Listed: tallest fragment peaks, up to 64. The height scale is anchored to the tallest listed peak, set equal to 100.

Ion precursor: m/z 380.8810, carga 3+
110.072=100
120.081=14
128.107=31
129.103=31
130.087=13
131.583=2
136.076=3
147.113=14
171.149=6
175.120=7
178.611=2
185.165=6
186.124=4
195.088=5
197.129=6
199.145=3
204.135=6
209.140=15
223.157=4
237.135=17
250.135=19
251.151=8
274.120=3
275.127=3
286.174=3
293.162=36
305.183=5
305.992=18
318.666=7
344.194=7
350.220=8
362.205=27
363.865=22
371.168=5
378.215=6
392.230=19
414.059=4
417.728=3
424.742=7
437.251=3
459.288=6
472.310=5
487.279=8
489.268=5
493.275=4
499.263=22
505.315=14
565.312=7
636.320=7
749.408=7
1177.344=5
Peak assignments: 147.113 -> y1+; 204.135 -> y2+; 305.183 -> y3+; 362.205 -> y4+; 499.263 -> y5+; 250.135 -> y5++; 636.320 -> y6+; 318.666 -> y6++; 749.408 -> y7+; 424.742 -> y8++; 493.275 -> y9++; 293.162 -> b2+; 392.230 -> b3+; 505.315 -> b4+; 129.103 -> y1-H2O+; 130.087 -> y1-NH3+; 186.124 -> y2-H2O+; 344.194 -> y4-H2O+; 128.107 -> a1+; 195.088 -> HG internal; 209.140 -> HV-CO internal; 223.157 -> LH-CO internal; 237.135 -> HV internal; 251.151 -> LH internal; 275.127 -> HH internal; 350.220 -> HVL internal; 487.279 -> HVLH internal; 110.072 -> imm. H
Sequence: (ac)-IHVLHHGTGK (firm, 99%)
Calculated monoisotopic mass: 1139.6200 Da; Matched intensity: 76%; Protein match: Ubiquitin carboxyl-terminal hydrolase 39 (USP39, Q53GS9); Location: 516-525; Organism: Homo sapiens; Observed mass: 1139.621 Da

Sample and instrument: The analysed material came from Homo sapiens. The protease used was trypsin. Spectra were acquired by HCD fragmentation.